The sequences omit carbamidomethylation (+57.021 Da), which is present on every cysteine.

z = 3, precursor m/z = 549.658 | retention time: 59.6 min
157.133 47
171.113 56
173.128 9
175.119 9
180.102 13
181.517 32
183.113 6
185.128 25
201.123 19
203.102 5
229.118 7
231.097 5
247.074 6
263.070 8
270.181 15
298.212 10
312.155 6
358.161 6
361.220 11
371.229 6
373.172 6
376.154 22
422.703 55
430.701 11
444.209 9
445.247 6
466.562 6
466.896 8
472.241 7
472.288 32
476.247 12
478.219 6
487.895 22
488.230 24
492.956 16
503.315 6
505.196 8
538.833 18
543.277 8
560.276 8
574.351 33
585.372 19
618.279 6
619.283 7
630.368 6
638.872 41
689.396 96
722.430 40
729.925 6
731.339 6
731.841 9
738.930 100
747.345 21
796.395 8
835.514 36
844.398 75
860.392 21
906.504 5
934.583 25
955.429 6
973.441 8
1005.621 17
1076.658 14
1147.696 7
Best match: AVVTEAAAVLHLPSLR, 99%
PTMs: none; Calculated monoisotopic mass: 1645.9515 Da; Intensity explained: 53%; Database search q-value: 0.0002; From protein: Cyclic nucleotide-binding domain-containing protein (CHLRE_02g093850v5, A0A2K3E1G8); Neutral mass: 1645.952 Da; Residues the ladder does not order: A1-V2, P13-L15
Fragment annotation:
738.930  y14++
689.396  y13++
171.113  b2
638.872  y12++
722.430  y6
835.514  y7
574.351  y11++
472.288  y4
934.583  y8
585.372  y5
201.123  internal VT
538.833  y10++
1005.621  y9
492.956  y14+++
270.181  b3
1076.658  y10
173.128  internal VT-CO
175.119  y1
1147.696  y11
503.315  y9++
373.172  internal TEAA
183.113  internal VT-H2O
729.925  y14-H2O++
371.229  b4
231.097  internal TE
203.102  internal TE-CO

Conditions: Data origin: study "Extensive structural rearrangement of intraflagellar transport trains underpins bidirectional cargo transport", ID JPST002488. Organism: Chlamydomonas reinhardtii. Experimental condition: strain: CC-4422 (dhc1b-3, mt+); genotype: dhc1b-3 temperature-sensitive dynein-2 heavy chain mutant; material: cilia; treatment: 34 °C for 10 hours, in situ DSSO cross-linking; medium: Tris-acetate-phosphate (TAP); extract: DSSO cross-linked peptides, size exclusion chromatography fraction; fraction: SEC C4. The digesting enzyme was trypsin. MS used: Orbitrap Eclipse.